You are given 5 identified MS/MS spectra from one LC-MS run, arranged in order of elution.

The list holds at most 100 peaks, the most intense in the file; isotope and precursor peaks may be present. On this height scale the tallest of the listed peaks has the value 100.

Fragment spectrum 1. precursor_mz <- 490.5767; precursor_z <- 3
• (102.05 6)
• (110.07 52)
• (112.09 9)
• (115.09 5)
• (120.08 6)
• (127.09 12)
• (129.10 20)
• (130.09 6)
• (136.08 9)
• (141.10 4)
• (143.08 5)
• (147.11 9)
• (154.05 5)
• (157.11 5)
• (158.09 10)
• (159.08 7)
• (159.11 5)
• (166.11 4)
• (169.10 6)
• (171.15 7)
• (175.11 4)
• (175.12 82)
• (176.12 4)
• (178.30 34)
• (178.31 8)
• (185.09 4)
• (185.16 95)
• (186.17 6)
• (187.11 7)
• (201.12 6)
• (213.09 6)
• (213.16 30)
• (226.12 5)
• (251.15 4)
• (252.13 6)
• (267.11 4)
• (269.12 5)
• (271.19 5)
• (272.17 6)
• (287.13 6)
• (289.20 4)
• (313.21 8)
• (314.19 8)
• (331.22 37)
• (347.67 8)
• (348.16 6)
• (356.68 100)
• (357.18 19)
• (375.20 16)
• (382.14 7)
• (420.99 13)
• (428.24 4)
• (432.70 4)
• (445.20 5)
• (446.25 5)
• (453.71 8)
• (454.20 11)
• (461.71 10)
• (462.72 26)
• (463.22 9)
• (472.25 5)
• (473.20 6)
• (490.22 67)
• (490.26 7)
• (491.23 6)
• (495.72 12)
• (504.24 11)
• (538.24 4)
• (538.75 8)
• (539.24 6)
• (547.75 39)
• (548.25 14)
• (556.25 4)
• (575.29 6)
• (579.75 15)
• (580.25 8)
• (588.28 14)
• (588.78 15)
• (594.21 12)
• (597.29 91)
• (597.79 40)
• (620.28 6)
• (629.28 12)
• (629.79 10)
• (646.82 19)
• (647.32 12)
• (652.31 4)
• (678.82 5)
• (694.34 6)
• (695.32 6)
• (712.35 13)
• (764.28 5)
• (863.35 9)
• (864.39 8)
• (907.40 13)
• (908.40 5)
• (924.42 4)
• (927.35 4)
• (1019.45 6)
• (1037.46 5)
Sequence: LVVSM(ox)PDHEDRR [very high, 99%]
Modifications: oxidation on M5
Matched intensity: 68%
Marked peaks:
102.05: immonium E
110.07: immonium H
112.09: immonium R-NH3
157.11: y1-H2O
158.09: y1-NH3
159.11: internal VS-CO
166.11: y2^2
169.10: internal VS-H2O
175.12: y1
176.12: y1 isotope
185.09: internal PD-CO
185.16: a2
186.17: a2 isotope
187.11: internal VS
213.09: internal PD
213.16: b2
267.11: internal HE
313.21: y2-H2O
314.19: y2-NH3
331.22: y2
347.67: y5-H2O^2
348.16: y5-NH3^2
356.68: y5^2
357.18: y5^2 isotope
382.14: internal DHE
428.24: y3-H2O
446.25: y3
453.71: y7-H2O^2
454.20: y7-NH3^2
462.72: y7^2
463.22: y7^2 isotope
538.24: internal HEDR
547.75: y9-CH4SO^2
548.25: y9-CH4SO^2 isotope
575.29: y4
579.75: y9^2
580.25: y9^2 isotope
594.21: internal PDHED
597.29: y10-CH4SO^2
597.79: y10-CH4SO^2 isotope
620.28: y10-H2O^2
629.28: y10^2
629.79: y10^2 isotope
646.82: y11-CH4SO^2
647.32: y11-CH4SO^2 isotope
678.82: y11^2
694.34: y5-H2O
695.32: y5-NH3
712.35: y5
907.40: y7-NH3
908.40: y7-NH3 isotope
924.42: y7

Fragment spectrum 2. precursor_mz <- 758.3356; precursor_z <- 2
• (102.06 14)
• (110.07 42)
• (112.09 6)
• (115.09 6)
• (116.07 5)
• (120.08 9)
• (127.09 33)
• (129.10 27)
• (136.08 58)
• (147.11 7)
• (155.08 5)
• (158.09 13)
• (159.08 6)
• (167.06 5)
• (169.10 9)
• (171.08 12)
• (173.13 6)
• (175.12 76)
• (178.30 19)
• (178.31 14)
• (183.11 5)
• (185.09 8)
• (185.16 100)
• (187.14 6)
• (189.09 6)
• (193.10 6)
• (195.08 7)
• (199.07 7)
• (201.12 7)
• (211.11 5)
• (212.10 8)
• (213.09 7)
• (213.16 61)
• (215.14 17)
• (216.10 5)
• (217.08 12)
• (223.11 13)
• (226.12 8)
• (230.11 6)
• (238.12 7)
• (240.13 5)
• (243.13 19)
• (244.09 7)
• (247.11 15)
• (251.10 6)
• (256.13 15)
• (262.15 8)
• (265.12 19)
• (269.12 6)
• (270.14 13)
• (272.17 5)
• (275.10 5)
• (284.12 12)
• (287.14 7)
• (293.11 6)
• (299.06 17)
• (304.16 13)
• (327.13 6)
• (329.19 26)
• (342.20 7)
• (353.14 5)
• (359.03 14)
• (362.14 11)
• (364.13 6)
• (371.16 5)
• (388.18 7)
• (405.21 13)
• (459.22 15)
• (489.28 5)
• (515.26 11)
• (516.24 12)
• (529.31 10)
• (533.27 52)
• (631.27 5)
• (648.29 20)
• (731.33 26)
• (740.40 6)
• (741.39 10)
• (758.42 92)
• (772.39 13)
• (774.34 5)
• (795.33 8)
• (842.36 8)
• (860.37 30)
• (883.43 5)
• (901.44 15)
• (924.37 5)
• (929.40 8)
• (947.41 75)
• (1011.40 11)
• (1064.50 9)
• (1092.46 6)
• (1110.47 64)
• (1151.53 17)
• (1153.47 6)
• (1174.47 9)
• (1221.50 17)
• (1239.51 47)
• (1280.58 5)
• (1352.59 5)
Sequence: VLEYSEM(ox)DQTER [very high, 99%]
Modifications: oxidation on M7
Matched intensity: 48%
Marked peaks:
102.06: immonium E
112.09: immonium R-NH3
136.08: immonium Y
158.09: y1-NH3
175.12: y1
185.16: a2
213.16: b2
287.14: y2-NH3
304.16: y2
342.20: b3
388.18: y3-NH3
405.21: y3
515.26: y4-H2O
516.24: y4-NH3
533.27: y4
631.27: y5-NH3
648.29: y5
731.33: y6-CH4SO
795.33: y6
860.37: y7-CH4SO
924.37: y7
947.41: y8-CH4SO
1011.40: y8
1110.47: y9-CH4SO
1174.47: y9
1239.51: y10-CH4SO
1352.59: y11-CH4SO

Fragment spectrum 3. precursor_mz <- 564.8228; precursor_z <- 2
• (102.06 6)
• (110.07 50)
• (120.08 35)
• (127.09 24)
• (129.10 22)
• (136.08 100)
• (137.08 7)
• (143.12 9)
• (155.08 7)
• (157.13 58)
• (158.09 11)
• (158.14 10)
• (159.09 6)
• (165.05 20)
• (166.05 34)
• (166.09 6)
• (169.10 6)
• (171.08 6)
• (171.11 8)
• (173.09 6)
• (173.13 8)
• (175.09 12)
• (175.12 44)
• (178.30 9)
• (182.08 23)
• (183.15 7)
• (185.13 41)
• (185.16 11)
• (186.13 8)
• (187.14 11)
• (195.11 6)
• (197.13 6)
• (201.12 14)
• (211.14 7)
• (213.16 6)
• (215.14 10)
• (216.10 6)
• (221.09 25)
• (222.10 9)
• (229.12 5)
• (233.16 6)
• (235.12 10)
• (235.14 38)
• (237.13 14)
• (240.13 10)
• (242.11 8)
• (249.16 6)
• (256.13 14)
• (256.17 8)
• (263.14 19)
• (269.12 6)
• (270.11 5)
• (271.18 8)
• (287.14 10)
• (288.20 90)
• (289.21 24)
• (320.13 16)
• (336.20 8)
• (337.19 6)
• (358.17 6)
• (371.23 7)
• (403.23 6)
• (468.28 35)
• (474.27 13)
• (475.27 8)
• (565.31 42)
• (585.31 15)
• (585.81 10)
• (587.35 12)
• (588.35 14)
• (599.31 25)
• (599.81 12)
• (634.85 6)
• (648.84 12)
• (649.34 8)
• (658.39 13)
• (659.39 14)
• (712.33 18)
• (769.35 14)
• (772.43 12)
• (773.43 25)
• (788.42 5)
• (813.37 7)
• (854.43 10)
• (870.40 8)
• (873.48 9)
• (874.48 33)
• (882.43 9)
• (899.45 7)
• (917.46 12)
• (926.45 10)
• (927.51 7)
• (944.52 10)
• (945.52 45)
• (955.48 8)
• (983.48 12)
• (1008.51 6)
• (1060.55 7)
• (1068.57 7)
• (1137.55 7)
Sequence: ALATNALADLR [very high, 99%]
Modifications: none
Matched intensity: 26%
Marked peaks:
157.13: a2
158.09: y1-NH3
158.14: a2 isotope
175.12: y1
185.13: b2
186.13: b2 isotope
256.17: b3
269.12: internal ATN-H2O
271.18: y2-NH3
287.14: internal ATN
288.20: y2
289.21: y2 isotope
358.17: internal ATNA
403.23: y3
474.27: y4
475.27: y4 isotope
587.35: y5
658.39: y6
772.43: y7
873.48: y8
944.52: y9

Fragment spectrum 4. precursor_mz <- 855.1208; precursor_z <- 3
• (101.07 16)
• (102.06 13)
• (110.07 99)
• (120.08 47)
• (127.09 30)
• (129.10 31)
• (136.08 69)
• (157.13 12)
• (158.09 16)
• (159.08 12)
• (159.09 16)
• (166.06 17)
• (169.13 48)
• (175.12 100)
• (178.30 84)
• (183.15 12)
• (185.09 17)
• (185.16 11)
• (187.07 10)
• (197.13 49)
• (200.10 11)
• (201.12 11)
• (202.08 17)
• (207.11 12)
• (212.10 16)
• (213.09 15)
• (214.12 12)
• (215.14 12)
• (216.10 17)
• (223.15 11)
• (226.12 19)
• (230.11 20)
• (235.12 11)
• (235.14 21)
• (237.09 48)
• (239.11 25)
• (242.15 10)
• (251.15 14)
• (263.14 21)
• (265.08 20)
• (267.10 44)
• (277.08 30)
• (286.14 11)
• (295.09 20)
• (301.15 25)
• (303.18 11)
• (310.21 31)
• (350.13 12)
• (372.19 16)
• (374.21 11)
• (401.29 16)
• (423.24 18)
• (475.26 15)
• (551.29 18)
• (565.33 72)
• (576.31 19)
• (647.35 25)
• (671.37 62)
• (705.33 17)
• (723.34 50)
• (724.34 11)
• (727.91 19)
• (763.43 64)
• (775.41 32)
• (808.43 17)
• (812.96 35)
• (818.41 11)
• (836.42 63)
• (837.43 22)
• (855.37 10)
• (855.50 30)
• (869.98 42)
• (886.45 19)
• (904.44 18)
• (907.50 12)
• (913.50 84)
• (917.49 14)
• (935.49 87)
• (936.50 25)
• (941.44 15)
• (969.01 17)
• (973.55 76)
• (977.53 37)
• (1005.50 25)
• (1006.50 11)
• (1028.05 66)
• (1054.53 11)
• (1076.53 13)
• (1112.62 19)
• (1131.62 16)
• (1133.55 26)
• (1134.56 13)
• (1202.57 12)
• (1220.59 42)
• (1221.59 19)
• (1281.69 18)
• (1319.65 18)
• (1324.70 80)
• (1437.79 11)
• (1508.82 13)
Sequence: HTALQGDLVPVLVSGATEQATTAQR [very high, 99%]
Modifications: none
Matched intensity: 39%
Marked peaks:
101.07: immonium Q
102.06: immonium E
110.07: immonium H
158.09: y1-NH3
175.12: y1
212.10: internal GAT-H2O
216.10: internal SGA
230.11: internal GAT
239.11: b2
286.14: internal GDL
301.15: internal QAT
303.18: y2
310.21: internal LVP
374.21: y3
423.24: b4
475.26: y4
551.29: b5
576.31: y5
647.35: y6
705.33: b7-H2O
723.34: b7
724.34: b7 isotope
775.41: y7
808.43: a8
818.41: b8-H2O
836.42: b8
837.43: b8 isotope
904.44: y8
907.50: a9
917.49: b9-H2O
935.49: b9
936.50: b9 isotope
1005.50: y9
1006.50: y9 isotope
1076.53: y10
1131.62: b11
1133.55: y11
1134.56: y11 isotope
1202.57: y12-H2O
1220.59: y12
1221.59: y12 isotope
1319.65: y13

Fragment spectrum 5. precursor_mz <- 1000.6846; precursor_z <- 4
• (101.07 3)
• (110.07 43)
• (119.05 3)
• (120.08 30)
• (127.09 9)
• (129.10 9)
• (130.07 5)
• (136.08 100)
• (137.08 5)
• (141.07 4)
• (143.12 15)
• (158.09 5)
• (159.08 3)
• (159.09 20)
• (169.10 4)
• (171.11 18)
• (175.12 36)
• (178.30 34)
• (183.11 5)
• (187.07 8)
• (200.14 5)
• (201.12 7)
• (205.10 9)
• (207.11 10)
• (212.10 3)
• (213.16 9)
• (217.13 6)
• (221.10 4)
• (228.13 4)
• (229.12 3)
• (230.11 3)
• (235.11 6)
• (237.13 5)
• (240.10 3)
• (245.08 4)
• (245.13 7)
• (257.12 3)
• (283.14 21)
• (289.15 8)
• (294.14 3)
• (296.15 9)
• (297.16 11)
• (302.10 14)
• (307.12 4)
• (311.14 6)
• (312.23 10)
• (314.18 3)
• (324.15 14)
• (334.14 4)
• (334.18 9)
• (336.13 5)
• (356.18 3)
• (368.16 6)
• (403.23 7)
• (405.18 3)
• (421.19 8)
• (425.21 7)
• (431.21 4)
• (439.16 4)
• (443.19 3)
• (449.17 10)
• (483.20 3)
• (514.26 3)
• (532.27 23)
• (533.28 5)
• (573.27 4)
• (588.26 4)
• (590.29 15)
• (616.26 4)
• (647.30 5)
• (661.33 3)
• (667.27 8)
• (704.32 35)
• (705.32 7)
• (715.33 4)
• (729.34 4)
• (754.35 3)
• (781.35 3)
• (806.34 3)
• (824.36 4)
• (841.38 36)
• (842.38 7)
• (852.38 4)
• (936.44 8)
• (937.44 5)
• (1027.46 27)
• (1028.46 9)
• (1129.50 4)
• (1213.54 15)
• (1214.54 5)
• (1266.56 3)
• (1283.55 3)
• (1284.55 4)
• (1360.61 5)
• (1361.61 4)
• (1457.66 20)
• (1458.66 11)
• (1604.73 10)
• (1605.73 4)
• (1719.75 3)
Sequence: VAYFGEDIGM(ox)NSHHVHWHM(ox)DFPFWWHGDEIDR [high, 85%]
Modifications: oxidation on M10 and oxidation on M19
Matched intensity: 71%
Marked peaks:
110.07: immonium H
120.08: immonium F
136.08: immonium Y
137.08: immonium Y isotope
143.12: a2
158.09: y1-NH3
159.08: internal GE-CO
159.09: immonium W
171.11: b2
175.12: y1
187.07: internal GE
201.12: internal DI-CO
205.10: internal FG
207.11: internal AY-CO
217.13: internal FP-CO
229.12: internal DI
235.11: internal AY
237.13: internal HV
245.08: internal ED
245.13: internal FP
283.14: internal YF-CO
296.15: internal HW-CO
302.10: internal GED
311.14: internal YF
324.15: internal HW
334.14: internal FGE
334.18: b3
368.16: internal YFG
403.23: y3
421.19: y7^2
431.21: internal PFW
439.16: internal HGDE
449.17: internal FGED
514.26: y4-H2O
532.27: y4
533.28: y4 isotope
647.30: y5
704.32: y6
705.32: y6 isotope
729.34: y11^2
754.35: internal PFWWH
824.36: y7-NH3
841.38: y7
842.38: y7 isotope
1027.46: y8
1028.46: y8 isotope
1360.61: y10
1361.61: y10 isotope
1457.66: y11
1458.66: y11 isotope
1604.73: y12
1605.73: y12 isotope
1719.75: y13

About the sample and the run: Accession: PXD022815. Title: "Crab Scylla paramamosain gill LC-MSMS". Organism(s): Scylla paramamosain. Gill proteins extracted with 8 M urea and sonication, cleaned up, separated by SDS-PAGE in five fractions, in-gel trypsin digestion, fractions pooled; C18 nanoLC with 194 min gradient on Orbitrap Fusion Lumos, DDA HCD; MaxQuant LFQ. The enzyme used for digestion was trypsin. Spectra were acquired by HCD fragmentation; the instrument was Orbitrap Fusion Lumos.